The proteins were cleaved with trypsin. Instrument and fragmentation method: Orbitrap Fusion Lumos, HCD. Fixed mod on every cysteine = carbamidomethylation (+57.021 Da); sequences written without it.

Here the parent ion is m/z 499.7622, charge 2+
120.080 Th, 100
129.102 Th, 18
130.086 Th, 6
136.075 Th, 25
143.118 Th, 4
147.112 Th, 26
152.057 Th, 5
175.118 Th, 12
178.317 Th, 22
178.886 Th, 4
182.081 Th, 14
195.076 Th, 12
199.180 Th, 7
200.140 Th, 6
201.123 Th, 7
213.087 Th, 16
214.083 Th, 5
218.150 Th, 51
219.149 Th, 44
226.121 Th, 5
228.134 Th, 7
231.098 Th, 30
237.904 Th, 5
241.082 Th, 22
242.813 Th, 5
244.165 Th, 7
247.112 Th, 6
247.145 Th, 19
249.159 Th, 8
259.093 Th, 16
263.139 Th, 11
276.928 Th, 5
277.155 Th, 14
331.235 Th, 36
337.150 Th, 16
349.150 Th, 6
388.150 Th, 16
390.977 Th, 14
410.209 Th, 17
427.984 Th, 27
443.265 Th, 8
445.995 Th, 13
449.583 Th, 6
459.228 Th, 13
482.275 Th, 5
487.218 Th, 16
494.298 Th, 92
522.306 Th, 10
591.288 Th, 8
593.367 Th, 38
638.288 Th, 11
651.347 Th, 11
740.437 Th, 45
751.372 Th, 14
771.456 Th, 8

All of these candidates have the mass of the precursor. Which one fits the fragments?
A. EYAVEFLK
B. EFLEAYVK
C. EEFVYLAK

Answer: C

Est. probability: 99%
Marked peaks:
- y1, 147.112
- y2, 218.150
- y3, 331.235
- y4, 494.298
- y5, 593.367
- y6, 740.437
- b2, 259.093
- y1-H2O, 129.102
- y1-NH3, 130.086
- y2-H2O, 200.140
- y2-NH3, 201.123
- b2-H2O, 241.082
- b3-H2O, 388.150
- b4-H2O, 487.218
- a2, 231.098
- int FV-CO, 219.149
- int FV, 247.145
- int YL-CO, 249.159
- int VY, 263.139
- int YL, 277.155
- int FVY, 410.209
- immonium F, 120.080
- immonium Y, 136.075